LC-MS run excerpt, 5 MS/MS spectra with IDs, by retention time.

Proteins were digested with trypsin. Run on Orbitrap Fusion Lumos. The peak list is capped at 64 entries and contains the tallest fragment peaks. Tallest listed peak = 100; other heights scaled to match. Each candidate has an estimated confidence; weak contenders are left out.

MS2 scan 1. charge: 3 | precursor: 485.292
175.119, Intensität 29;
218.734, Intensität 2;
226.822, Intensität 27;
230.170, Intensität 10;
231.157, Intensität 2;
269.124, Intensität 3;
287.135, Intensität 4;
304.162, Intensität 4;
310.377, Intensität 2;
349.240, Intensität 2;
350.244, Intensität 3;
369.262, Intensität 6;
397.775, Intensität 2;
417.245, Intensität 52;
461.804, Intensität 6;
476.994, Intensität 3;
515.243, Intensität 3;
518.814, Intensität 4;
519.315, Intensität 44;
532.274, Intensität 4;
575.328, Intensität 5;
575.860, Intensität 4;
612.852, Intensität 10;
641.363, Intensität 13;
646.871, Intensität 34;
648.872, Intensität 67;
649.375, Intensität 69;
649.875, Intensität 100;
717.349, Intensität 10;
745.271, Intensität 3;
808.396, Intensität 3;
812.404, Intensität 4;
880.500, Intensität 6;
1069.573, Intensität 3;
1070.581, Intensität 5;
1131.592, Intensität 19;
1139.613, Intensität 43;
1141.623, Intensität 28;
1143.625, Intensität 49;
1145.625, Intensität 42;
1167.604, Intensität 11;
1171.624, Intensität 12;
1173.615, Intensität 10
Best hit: [TMTpro]-K[TMTpro]GQDIER - 99%
Modified residues: a TMTpro tag on the N-terminus and a TMTpro tag on K1; Calculated mass: 1452.8546 Da; Observed mass: 1452.854 Da
Peak identities:
175.119, Intensität 29 <y1>;
218.734, Intensität 2 <n/a>;
226.822, Intensität 27 <n/a>;
230.170, Intensität 10 <n/a>;
231.157, Intensität 2 <n/a>;
269.124, Intensität 3 <n/a>;
287.135, Intensität 4 <y2-NH3>;
304.162, Intensität 4 <y2>;
310.377, Intensität 2 <n/a>;
349.240, Intensität 2 <n/a>;
350.244, Intensität 3 <n/a>;
369.262, Intensität 6 <b1(2+)>;
397.775, Intensität 2 <b2(2+)>;
417.245, Intensität 52 <y3>;
461.804, Intensität 6 <b3(2+)>;
476.994, Intensität 3 <n/a>;
515.243, Intensität 3 <y4-NH3>;
518.814, Intensität 4 <n/a>;
519.315, Intensität 44 <b4(2+)>;
532.274, Intensität 4 <y4>;
575.328, Intensität 5 <n/a>;
575.860, Intensität 4 <b5(2+)>;
612.852, Intensität 10 <n/a>;
641.363, Intensität 13 <n/a>;
646.871, Intensität 34 <n/a>;
648.872, Intensität 67 <n/a>;
649.375, Intensität 69 <n/a>;
649.875, Intensität 100 <n/a>;
717.349, Intensität 10 <y6>;
745.271, Intensität 3 <n/a>;
808.396, Intensität 3 <n/a>;
812.404, Intensität 4 <n/a>;
880.500, Intensität 6 <n/a>;
1069.573, Intensität 3 <n/a>;
1070.581, Intensität 5 <n/a>;
1131.592, Intensität 19 <n/a>;
1139.613, Intensität 43 <n/a>;
1141.623, Intensität 28 <n/a>;
1143.625, Intensität 49 <n/a>;
1145.625, Intensität 42 <n/a>;
1167.604, Intensität 11 <n/a>;
1171.624, Intensität 12 <n/a>;
1173.615, Intensität 10 <n/a>

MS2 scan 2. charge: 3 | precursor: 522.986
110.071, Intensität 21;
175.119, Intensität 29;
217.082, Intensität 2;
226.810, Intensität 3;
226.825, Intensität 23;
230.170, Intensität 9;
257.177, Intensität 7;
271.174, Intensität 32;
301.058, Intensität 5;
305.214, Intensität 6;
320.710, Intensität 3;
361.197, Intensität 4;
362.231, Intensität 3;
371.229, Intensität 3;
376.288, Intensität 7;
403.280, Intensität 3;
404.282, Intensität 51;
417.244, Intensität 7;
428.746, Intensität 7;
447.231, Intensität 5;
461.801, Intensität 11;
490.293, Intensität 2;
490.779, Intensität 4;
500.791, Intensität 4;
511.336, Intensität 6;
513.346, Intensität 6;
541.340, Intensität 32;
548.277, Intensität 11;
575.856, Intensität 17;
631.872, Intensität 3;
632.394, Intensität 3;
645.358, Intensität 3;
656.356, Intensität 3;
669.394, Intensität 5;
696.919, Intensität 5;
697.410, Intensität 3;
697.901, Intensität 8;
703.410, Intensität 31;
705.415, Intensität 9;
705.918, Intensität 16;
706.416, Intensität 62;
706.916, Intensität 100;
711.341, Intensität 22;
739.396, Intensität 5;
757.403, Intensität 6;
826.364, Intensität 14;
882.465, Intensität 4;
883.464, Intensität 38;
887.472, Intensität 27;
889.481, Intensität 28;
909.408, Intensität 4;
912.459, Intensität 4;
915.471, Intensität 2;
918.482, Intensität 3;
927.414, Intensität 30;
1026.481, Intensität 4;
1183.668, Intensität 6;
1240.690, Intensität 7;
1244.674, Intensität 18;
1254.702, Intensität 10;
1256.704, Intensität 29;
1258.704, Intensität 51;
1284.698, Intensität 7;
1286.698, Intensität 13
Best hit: [TMTpro]-GQK[TMTpro]VEIER - 90%
Modified residues: a TMTpro tag on the N-terminus and a TMTpro tag on K3; Calculated mass: 1565.9386 Da; Observed mass: 1565.936 Da
Peak identities:
110.071, Intensität 21 <n/a>;
175.119, Intensität 29 <y1>;
217.082, Intensität 2 <n/a>;
226.810, Intensität 3 <n/a>;
226.825, Intensität 23 <n/a>;
230.170, Intensität 9 <n/a>;
257.177, Intensität 7 <n/a>;
271.174, Intensität 32 <n/a>;
301.058, Intensität 5 <n/a>;
305.214, Intensität 6 <cleaved tag>;
320.710, Intensität 3 <n/a>;
361.197, Intensität 4 <n/a>;
362.231, Intensität 3 <b1>;
371.229, Intensität 3 <n/a>;
376.288, Intensität 7 <n/a>;
403.280, Intensität 3 <n/a>;
404.282, Intensität 51 <n/a>;
417.244, Intensität 7 <y3>;
428.746, Intensität 7 <n/a>;
447.231, Intensität 5 <n/a>;
461.801, Intensität 11 <b3(2+)>;
490.293, Intensität 2 <b2>;
490.779, Intensität 4 <n/a>;
500.791, Intensität 4 <n/a>;
511.336, Intensität 6 <b4(2+)>;
513.346, Intensität 6 <n/a>;
541.340, Intensität 32 <n/a>;
548.277, Intensität 11 <n/a>;
575.856, Intensität 17 <b5(2+)>;
631.872, Intensität 3 <n/a>;
632.394, Intensität 3 <b6(2+)>;
645.358, Intensität 3 <y5>;
656.356, Intensität 3 <n/a>;
669.394, Intensität 5 <n/a>;
696.919, Intensität 5 <b7(2+)>;
697.410, Intensität 3 <n/a>;
697.901, Intensität 8 <n/a>;
703.410, Intensität 31 <n/a>;
705.415, Intensität 9 <n/a>;
705.918, Intensität 16 <n/a>;
706.416, Intensität 62 <n/a>;
706.916, Intensität 100 <n/a>;
711.341, Intensität 22 <n/a>;
739.396, Intensität 5 <n/a>;
757.403, Intensität 6 <n/a>;
826.364, Intensität 14 <n/a>;
882.465, Intensität 4 <n/a>;
883.464, Intensität 38 <n/a>;
887.472, Intensität 27 <n/a>;
889.481, Intensität 28 <n/a>;
909.408, Intensität 4 <n/a>;
912.459, Intensität 4 <n/a>;
915.471, Intensität 2 <n/a>;
918.482, Intensität 3 <n/a>;
927.414, Intensität 30 <n/a>;
1026.481, Intensität 4 <n/a>;
1183.668, Intensität 6 <n/a>;
1240.690, Intensität 7 <n/a>;
1244.674, Intensität 18 <n/a>;
1254.702, Intensität 10 <n/a>;
1256.704, Intensität 29 <n/a>;
1258.704, Intensität 51 <n/a>;
1284.698, Intensität 7 <n/a>;
1286.698, Intensität 13 <n/a>
Further peaks fit a co-eluting peptide: [TMTpro]-VHVTDYTNASR (3+, m/z 522.94): y4 447.231, b2 541.340, y5 548.277, y6 711.341, y7 826.364, y8 927.414, y9 1026.481

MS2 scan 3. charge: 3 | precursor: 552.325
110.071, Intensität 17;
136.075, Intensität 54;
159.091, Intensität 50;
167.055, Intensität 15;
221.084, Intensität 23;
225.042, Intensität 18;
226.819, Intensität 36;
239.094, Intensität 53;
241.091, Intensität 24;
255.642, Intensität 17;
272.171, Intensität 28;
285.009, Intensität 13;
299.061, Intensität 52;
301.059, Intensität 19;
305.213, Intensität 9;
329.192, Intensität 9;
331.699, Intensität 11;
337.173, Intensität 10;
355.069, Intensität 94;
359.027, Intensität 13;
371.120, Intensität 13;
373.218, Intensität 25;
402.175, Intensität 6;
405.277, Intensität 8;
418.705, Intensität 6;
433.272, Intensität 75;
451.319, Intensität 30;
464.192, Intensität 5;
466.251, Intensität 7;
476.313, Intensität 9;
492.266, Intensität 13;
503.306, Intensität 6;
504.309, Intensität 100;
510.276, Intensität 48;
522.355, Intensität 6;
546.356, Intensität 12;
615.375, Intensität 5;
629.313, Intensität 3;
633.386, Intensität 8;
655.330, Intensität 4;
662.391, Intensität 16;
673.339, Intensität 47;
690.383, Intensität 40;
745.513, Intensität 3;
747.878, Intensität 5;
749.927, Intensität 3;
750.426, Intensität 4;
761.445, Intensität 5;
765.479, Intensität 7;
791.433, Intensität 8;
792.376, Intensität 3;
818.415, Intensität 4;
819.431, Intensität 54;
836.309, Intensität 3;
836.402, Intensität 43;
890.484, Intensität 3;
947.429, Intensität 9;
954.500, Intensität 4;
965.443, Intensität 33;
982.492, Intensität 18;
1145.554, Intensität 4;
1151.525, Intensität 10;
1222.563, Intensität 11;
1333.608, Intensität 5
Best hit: [TMTpro]-QLSQEGGSLK[TMTpro] - 90%
Modified residues: a TMTpro tag on the N-terminus and a TMTpro tag on K10; Calculated mass: 1653.9547 Da; Observed mass: 1653.953 Da
Peak identities:
110.071, Intensität 17 <n/a>;
136.075, Intensität 54 <n/a>;
159.091, Intensität 50 <n/a>;
167.055, Intensität 15 <n/a>;
221.084, Intensität 23 <n/a>;
225.042, Intensität 18 <n/a>;
226.819, Intensität 36 <n/a>;
239.094, Intensität 53 <n/a>;
241.091, Intensität 24 <n/a>;
255.642, Intensität 17 <n/a>;
272.171, Intensität 28 <n/a>;
285.009, Intensität 13 <n/a>;
299.061, Intensität 52 <n/a>;
301.059, Intensität 19 <n/a>;
305.213, Intensität 9 <cleaved tag>;
329.192, Intensität 9 <n/a>;
331.699, Intensität 11 <n/a>;
337.173, Intensität 10 <n/a>;
355.069, Intensität 94 <n/a>;
359.027, Intensität 13 <n/a>;
371.120, Intensität 13 <n/a>;
373.218, Intensität 25 <n/a>;
402.175, Intensität 6 <n/a>;
405.277, Intensität 8 <a1>;
418.705, Intensität 6 <n/a>;
433.272, Intensität 75 <b1>;
451.319, Intensität 30 <y1>;
464.192, Intensität 5 <n/a>;
466.251, Intensität 7 <n/a>;
476.313, Intensität 9 <n/a>;
492.266, Intensität 13 <n/a>;
503.306, Intensität 6 <n/a>;
504.309, Intensität 100 <n/a>;
510.276, Intensität 48 <n/a>;
522.355, Intensität 6 <n/a>;
546.356, Intensität 12 <b2>;
615.375, Intensität 5 <b3-H2O>;
629.313, Intensität 3 <n/a>;
633.386, Intensität 8 <b3>;
655.330, Intensität 4 <n/a>;
662.391, Intensität 16 <n/a>;
673.339, Intensität 47 <n/a>;
690.383, Intensität 40 <n/a>;
745.513, Intensität 3 <n/a>;
747.878, Intensität 5 <n/a>;
749.927, Intensität 3 <n/a>;
750.426, Intensität 4 <n/a>;
761.445, Intensität 5 <b4>;
765.479, Intensität 7 <y5>;
791.433, Intensität 8 <n/a>;
792.376, Intensität 3 <n/a>;
818.415, Intensität 4 <n/a>;
819.431, Intensität 54 <n/a>;
836.309, Intensität 3 <n/a>;
836.402, Intensität 43 <n/a>;
890.484, Intensität 3 <b5>;
947.429, Intensität 9 <n/a>;
954.500, Intensität 4 <n/a>;
965.443, Intensität 33 <n/a>;
982.492, Intensität 18 <n/a>;
1145.554, Intensität 4 <n/a>;
1151.525, Intensität 10 <n/a>;
1222.563, Intensität 11 <n/a>;
1333.608, Intensität 5 <n/a>
Further peaks fit a co-eluting peptide: [TMTpro]-QAWEYYHTPR (3+, m/z 552.28): y2 272.171, y3 373.218, b2 504.309, y4 510.276, y5 673.339, b3 690.383, b4 819.431, y6 836.402, y7 965.443, b5 982.492, b6 1145.554, y8 1151.525, y9 1222.563

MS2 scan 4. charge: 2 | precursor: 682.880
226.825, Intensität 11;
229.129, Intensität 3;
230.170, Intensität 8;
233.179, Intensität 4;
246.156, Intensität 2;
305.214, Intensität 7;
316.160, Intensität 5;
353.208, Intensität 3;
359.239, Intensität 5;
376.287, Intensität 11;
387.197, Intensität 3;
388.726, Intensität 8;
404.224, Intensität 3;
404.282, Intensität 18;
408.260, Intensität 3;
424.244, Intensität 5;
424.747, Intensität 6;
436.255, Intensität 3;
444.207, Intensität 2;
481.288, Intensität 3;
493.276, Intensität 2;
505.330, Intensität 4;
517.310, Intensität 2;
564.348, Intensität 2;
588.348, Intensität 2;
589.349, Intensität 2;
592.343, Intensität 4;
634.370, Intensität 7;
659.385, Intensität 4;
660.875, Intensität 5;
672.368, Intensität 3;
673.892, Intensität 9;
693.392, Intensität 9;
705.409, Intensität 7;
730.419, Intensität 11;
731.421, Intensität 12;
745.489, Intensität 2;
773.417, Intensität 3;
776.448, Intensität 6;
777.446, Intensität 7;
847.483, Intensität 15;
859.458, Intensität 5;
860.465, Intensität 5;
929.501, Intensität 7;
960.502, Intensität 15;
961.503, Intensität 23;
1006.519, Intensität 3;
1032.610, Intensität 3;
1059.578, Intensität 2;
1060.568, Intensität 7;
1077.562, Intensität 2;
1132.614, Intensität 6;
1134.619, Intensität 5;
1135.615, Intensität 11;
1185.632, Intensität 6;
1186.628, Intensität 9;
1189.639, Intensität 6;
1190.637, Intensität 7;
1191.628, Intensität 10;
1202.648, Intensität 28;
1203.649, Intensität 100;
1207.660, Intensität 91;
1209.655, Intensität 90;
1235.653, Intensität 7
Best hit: [TMTpro]-MGVTPSEALR - 90%
Modified residues: a TMTpro tag on the N-terminus; Calculated mass: 1363.7454 Da; Observed mass: 1363.745 Da
Peak identities:
226.825, Intensität 11 <n/a>;
229.129, Intensität 3 <n/a>;
230.170, Intensität 8 <n/a>;
233.179, Intensität 4 <n/a>;
246.156, Intensität 2 <n/a>;
305.214, Intensität 7 <cleaved tag>;
316.160, Intensität 5 <n/a>;
353.208, Intensität 3 <n/a>;
359.239, Intensität 5 <y3>;
376.287, Intensität 11 <n/a>;
387.197, Intensität 3 <n/a>;
388.726, Intensität 8 <n/a>;
404.224, Intensität 3 <n/a>;
404.282, Intensität 18 <n/a>;
408.260, Intensität 3 <a1>;
424.244, Intensität 5 <n/a>;
424.747, Intensität 6 <n/a>;
436.255, Intensität 3 <b1>;
444.207, Intensität 2 <n/a>;
481.288, Intensität 3 <n/a>;
493.276, Intensität 2 <b2>;
505.330, Intensität 4 <n/a>;
517.310, Intensität 2 <n/a>;
564.348, Intensität 2 <a3>;
588.348, Intensität 2 <n/a>;
589.349, Intensität 2 <n/a>;
592.343, Intensität 4 <b3>;
634.370, Intensität 7 <n/a>;
659.385, Intensität 4 <n/a>;
660.875, Intensität 5 <n/a>;
672.368, Intensität 3 <y6>;
673.892, Intensität 9 <n/a>;
693.392, Intensität 9 <b4>;
705.409, Intensität 7 <n/a>;
730.419, Intensität 11 <n/a>;
731.421, Intensität 12 <n/a>;
745.489, Intensität 2 <n/a>;
773.417, Intensität 3 <y7>;
776.448, Intensität 6 <n/a>;
777.446, Intensität 7 <n/a>;
847.483, Intensität 15 <n/a>;
859.458, Intensität 5 <b6-H2O>;
860.465, Intensität 5 <b6-H2O+i>;
929.501, Intensität 7 <y9>;
960.502, Intensität 15 <n/a>;
961.503, Intensität 23 <n/a>;
1006.519, Intensität 3 <b7>;
1032.610, Intensität 3 <n/a>;
1059.578, Intensität 2 <n/a>;
1060.568, Intensität 7 <n/a>;
1077.562, Intensität 2 <b8>;
1132.614, Intensität 6 <n/a>;
1134.619, Intensität 5 <n/a>;
1135.615, Intensität 11 <n/a>;
1185.632, Intensität 6 <n/a>;
1186.628, Intensität 9 <n/a>;
1189.639, Intensität 6 <n/a>;
1190.637, Intensität 7 <b9>;
1191.628, Intensität 10 <n/a>;
1202.648, Intensität 28 <n/a>;
1203.649, Intensität 100 <n/a>;
1207.660, Intensität 91 <n/a>;
1209.655, Intensität 90 <n/a>;
1235.653, Intensität 7 <n/a>
Further peaks fit a co-eluting peptide: [TMTpro]-VTEAAALASAR (2+, m/z 682.40): y2 246.156, y4 404.224, b2 505.330, y5 517.310, y6 588.348, b3 634.370, y7 659.385, b4 705.409, y8 730.419, b5 776.448, b6 847.483

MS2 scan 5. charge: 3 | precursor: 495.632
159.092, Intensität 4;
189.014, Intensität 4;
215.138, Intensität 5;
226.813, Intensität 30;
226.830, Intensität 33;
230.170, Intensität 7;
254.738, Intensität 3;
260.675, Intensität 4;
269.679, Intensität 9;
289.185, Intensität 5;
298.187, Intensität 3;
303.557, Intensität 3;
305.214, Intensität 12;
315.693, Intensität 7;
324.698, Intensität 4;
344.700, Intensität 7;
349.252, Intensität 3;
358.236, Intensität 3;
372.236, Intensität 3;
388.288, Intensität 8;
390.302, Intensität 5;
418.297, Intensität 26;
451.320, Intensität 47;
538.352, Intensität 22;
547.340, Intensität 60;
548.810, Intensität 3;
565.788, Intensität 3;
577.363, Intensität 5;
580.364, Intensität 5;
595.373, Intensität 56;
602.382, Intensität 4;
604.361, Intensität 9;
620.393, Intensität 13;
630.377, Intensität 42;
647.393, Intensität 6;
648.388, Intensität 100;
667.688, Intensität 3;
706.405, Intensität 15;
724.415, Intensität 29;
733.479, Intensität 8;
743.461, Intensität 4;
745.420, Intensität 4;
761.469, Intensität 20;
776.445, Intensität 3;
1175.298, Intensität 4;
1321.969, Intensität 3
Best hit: [TMTpro]-LETIEGSK[TMTpro] - 99%
Modified residues: a TMTpro tag on the N-terminus and a TMTpro tag on K8; Calculated mass: 1483.8743 Da; Observed mass: 1483.874 Da
Peak identities:
159.092, Intensität 4 <n/a>;
189.014, Intensität 4 <n/a>;
215.138, Intensität 5 <internal TI>;
226.813, Intensität 30 <n/a>;
226.830, Intensität 33 <n/a>;
230.170, Intensität 7 <n/a>;
254.738, Intensität 3 <n/a>;
260.675, Intensität 4 <y2-H2O(2+)>;
269.679, Intensität 9 <y2(2+)>;
289.185, Intensität 5 <y3-H2O(2+)>;
298.187, Intensität 3 <y3(2+)>;
303.557, Intensität 3 <n/a>;
305.214, Intensität 12 <cleaved tag>;
315.693, Intensität 7 <n/a>;
324.698, Intensität 4 <n/a>;
344.700, Intensität 7 <n/a>;
349.252, Intensität 3 <n/a>;
358.236, Intensität 3 <n/a>;
372.236, Intensität 3 <n/a>;
388.288, Intensität 8 <n/a>;
390.302, Intensität 5 <a1>;
418.297, Intensität 26 <b1>;
451.320, Intensität 47 <y1>;
538.352, Intensität 22 <y2>;
547.340, Intensität 60 <b2>;
548.810, Intensität 3 <n/a>;
565.788, Intensität 3 <n/a>;
577.363, Intensität 5 <y3-H2O>;
580.364, Intensität 5 <n/a>;
595.373, Intensität 56 <y3>;
602.382, Intensität 4 <n/a>;
604.361, Intensität 9 <n/a>;
620.393, Intensität 13 <a3>;
630.377, Intensität 42 <b3-H2O>;
647.393, Intensität 6 <n/a>;
648.388, Intensität 100 <b3>;
667.688, Intensität 3 <n/a>;
706.405, Intensität 15 <y4-H2O>;
724.415, Intensität 29 <y4>;
733.479, Intensität 8 <a4>;
743.461, Intensität 4 <b4-H2O>;
745.420, Intensität 4 <n/a>;
761.469, Intensität 20 <b4>;
776.445, Intensität 3 <n/a>;
1175.298, Intensität 4 <n/a>;
1321.969, Intensität 3 <n/a>